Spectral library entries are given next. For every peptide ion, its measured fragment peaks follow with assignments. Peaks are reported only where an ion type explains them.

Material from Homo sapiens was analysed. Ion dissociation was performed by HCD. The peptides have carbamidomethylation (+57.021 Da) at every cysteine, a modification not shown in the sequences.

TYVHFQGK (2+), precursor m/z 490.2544
101.071 (62) Imm-Q, 101.108 (12) Imm-K,
110.072 (175) Imm-H, 120.081 (72) Imm-F,
129.103 (135) y1-H2O, 130.086 (66) y1-NH3,
136.076 (123) Imm-Y, 147.113 (76) y1,
186.124 (29) y2-H2O, 187.108 (23) y2-NH3,
204.135 (135) y2, 235.144 (42) int YV-CO,
237.124 (999) a2, 257.140 (17) int HF-CO,
263.139 (14) int YV, 265.119 (372) b2,
276.135 (36) int FQ, 285.135 (56) int HF,
308.664 (184) y5++, 314.182 (42) y3-H2O,
315.166 (48) y3-NH3, 332.193 (118) y3,
333.156 (16) int FQG, 358.198 (153) y6++,
364.188 (12) b3, 384.203 (65) int VHF,
400.197 (25) int YVH, 413.193 (39) int HFQ,
439.730 (83) y7++, 462.235 (12) y4-NH3,
470.215 (18) int HFQG, 473.252 (17) a4,
479.262 (287) y4, 481.248 (25) precursor-H2O++,
481.743 (13) precursor-NH3++, 501.246 (42) b4,
512.262 (41) int VHFQ, 599.299 (14) y5-NH3,
616.321 (398) y5, 620.321 (13) a5,
648.313 (27) b5, 698.362 (21) y6-NH3,
715.390 (361) y6, 776.374 (15) b6,
878.455 (40) y7
P(correct): 99%

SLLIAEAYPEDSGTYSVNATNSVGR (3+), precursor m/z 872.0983
136.075 (328) Imm-Y, 201.123 (341) b2,
314.207 (585) b3, 331.208 (98) y3,
427.293 (213) b4, 532.282 (172) y5,
633.334 (405) y6, 704.367 (291) y7,
818.411 (999) y8, 861.477 (205) b8,
868.401 (234) y17-H2O++, 877.401 (612) y17++,
917.480 (239) y9, 949.928 (252) y18-H2O++,
958.931 (232) y18++, 1004.514 (566) y10,
1167.576 (298) y11
P(correct): 99%